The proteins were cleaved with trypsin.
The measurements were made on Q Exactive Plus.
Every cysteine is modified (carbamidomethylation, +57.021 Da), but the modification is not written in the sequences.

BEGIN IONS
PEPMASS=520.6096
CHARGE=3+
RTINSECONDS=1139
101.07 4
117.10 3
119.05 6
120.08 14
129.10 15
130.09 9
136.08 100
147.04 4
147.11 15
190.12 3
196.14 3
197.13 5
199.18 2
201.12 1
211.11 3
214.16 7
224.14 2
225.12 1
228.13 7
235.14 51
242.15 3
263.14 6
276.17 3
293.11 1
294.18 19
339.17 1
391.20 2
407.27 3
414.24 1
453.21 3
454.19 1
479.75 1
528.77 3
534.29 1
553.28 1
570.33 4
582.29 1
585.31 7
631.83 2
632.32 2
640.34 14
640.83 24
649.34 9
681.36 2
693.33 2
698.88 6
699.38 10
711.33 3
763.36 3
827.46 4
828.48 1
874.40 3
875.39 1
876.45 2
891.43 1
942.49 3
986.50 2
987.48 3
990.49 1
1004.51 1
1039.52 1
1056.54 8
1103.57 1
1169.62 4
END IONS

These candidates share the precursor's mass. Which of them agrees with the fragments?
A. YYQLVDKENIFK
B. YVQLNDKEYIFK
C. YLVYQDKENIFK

B; YVQLNDKEYIFK.

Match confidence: near certain, 99%
Matched peaks:
101.07,Imm-Q
120.08,Imm-F
129.10,y1-H2O
130.09,y1-NH3
136.08,Imm-Y
147.11,y1
214.16,internal-QL-CO
228.13,internal-VQ
235.14,a2
242.15,internal-QL
263.14,b2
276.17,y2-H2O
293.11,internal-EY
294.18,y2
391.20,b3
407.27,y3
414.24,y6 2+
528.77,y8 2+
534.29,internal-KEYI
570.33,y4
585.31,y9 2+
640.34,y10-H2O 2+
640.83,y10-NH3 2+
649.34,y10 2+
681.36,y5-H2O
698.88,y11 2+
699.38,y5
827.46,y6
942.49,y7
990.49,b8
1039.52,y8-NH3
1056.54,y8
1169.62,y9